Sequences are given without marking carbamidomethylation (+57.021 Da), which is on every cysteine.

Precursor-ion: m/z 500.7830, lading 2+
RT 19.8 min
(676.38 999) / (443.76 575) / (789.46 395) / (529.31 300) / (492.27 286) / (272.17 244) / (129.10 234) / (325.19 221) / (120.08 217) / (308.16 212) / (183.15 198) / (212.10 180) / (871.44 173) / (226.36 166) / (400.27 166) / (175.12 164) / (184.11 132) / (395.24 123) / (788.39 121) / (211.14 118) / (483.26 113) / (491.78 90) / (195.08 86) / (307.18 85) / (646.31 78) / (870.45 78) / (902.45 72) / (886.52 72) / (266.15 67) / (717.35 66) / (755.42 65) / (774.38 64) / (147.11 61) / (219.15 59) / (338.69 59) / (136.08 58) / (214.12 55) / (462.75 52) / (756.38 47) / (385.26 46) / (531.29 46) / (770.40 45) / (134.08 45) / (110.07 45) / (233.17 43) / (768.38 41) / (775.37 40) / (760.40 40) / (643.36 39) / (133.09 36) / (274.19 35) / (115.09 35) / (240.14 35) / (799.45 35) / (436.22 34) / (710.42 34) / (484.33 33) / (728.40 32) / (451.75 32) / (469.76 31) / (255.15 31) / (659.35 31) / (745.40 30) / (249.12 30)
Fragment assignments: y1 at 175.12, y2 at 272.17, y3 at 400.27, y4 at 529.31, y5 at 676.38, y5^2 at 338.69, y6 at 789.46, y6^2 at 395.24, y7 at 886.52, y7^2 at 443.76, b2 at 212.10, b3 at 325.19, y2-17 at 255.15, y5-17 at 659.35, b2-17 at 195.08, b3-18 at 307.18, b3-17 at 308.16, a2 at 184.11, precursor-18^2 at 491.78, precursor-17^2 at 492.27, int. PL-28 at 183.15, int. PL at 211.14, imm. F at 120.08
Match: NPLFEKPR, secure
Modified residues: none; Backbone bonds with an ion: 7 of 7; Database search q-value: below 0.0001; Protein: Unconventional myosin-Vc (MYO5C, Q9NQX4); Protein positions: 533-540; Species: Homo sapiens; Measured neutral mass: 999.551 Da; Order not fixed by the main ion series: none

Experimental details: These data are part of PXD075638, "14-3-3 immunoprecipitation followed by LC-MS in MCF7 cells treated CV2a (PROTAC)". Sampled organism(s): Homo sapiens. Pan-14-3-3 antibody immunoprecipitation from 1 mg lysate on protein A/G magnetic beads, on-bead trypsin digestion, C18 desalting; nanoLC C18 50 cm, 68 min gradient, Orbitrap Exploris 480, DDA HCD positive mode. Sample details: strain: MCF7; material: cells; extract: pan-14-3-3 immunoprecipitation. Proteins were cut into peptides with trypsin. Acquisition details: instrument Orbitrap Exploris 480, fragmentation HCD.